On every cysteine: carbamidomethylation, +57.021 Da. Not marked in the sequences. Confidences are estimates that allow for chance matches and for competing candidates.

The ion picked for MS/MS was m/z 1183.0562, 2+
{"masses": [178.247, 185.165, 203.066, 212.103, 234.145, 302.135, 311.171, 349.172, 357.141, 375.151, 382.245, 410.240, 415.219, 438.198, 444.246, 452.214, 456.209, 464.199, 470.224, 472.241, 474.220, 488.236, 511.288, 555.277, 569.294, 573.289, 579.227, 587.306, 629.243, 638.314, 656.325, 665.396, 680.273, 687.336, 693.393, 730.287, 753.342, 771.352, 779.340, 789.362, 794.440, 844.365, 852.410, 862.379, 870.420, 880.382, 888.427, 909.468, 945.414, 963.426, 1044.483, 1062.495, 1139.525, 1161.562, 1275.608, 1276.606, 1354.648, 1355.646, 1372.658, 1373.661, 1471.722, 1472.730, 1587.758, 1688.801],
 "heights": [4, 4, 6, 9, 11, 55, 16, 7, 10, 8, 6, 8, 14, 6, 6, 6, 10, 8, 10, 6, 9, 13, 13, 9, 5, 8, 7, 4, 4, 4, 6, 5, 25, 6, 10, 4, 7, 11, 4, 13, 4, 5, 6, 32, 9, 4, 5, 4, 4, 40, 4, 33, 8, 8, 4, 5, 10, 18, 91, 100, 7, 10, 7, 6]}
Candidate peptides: unidentified

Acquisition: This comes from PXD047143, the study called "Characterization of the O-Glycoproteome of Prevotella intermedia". Sample source (organism): Prevotella intermedia ATCC 25611 = DSM 20706. Sample details: strain: ATCC 25611. Protease for the digest: trypsin. Mass spectrometer used: Orbitrap Fusion Lumos.